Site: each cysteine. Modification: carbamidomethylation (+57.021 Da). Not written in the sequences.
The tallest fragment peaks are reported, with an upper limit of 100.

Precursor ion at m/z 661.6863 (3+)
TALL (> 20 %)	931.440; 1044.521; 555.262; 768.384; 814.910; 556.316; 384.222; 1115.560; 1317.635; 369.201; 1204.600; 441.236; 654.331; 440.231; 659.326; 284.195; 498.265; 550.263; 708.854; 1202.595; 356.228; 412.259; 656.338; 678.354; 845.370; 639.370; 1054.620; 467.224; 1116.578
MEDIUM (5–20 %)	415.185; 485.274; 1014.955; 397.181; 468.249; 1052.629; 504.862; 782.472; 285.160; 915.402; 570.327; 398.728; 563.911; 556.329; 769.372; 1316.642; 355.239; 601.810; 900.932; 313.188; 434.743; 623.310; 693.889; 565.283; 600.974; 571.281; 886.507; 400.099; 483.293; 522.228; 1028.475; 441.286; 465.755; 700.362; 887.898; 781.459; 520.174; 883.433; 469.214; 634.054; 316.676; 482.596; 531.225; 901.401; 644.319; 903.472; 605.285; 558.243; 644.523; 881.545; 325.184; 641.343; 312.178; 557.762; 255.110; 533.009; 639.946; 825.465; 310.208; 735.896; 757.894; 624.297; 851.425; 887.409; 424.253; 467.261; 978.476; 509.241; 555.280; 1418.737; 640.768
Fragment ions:
* 312.18 = y2
* 369.20 = y3
* 440.23 = y4
* 555.26 = y5
* 654.33 = y6
* 768.38 = y7
* 931.44 = y8
* 1044.52 = y9
* 1115.56 = y10
* 1202.60 = y11
* 601.81 = y11++
* 1316.64 = y12
* 757.89 = y14++
* 814.91 = y16++
* 284.20 = b3
* 355.24 = b4
* 412.26 = b5
* 781.46 = b9
* 1052.63 = b12
* 313.19 = int(VVN)
Sequence: LAVAGGVVNSALYNVDAGHR
Match confidence: 99%
Modifications: none | Molecular formula: C86H139N27O27 | Error: +1.9 ppm | Share of listed intensity explained: 35% | From protein: Prohibitin 1 (PHB1, P35232) | Observed mass: 1982.037 Da

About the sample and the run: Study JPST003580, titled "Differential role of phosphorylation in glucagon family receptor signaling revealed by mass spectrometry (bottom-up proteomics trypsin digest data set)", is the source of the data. Source species: Homo sapiens. Sample details: strain: FreeStyle 293-F; material: cells; treatment: biotinylated GCGR agonist; dose: 1 µM; time: 10 min. The peptides result from digestion with trypsin.